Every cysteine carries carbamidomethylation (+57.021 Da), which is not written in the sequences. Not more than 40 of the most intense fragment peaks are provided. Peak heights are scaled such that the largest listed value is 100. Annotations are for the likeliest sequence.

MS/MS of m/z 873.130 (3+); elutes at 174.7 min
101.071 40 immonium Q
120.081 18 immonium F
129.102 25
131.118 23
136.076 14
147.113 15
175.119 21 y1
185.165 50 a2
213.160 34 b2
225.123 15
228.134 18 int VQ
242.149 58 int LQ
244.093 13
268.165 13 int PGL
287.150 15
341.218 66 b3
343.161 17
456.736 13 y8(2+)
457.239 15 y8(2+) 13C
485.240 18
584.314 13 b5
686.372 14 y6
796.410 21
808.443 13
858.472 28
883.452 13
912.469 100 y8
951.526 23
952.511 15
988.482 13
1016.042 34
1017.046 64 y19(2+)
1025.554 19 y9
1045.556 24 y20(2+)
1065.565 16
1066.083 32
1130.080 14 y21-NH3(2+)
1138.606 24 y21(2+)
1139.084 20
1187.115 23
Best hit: LVQWGPGLVALQEAEIPEHFGAVR at M+1, probability 80%; LVQ[Deamidated]WGPGLVALQEAEIPEHFGAVR, probability 10%
Protein's organism: Homo sapiens

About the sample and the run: Species: Homo sapiens. The sample: material: prostate tissue, formalin-fixed paraffin-embedded; method: Super-SILAC spike-in standard, SAX fractionation, Q Exactive; extract: whole cell protein extract, FASP digest. Protease for the digest: trypsin. Fragmented using HCD.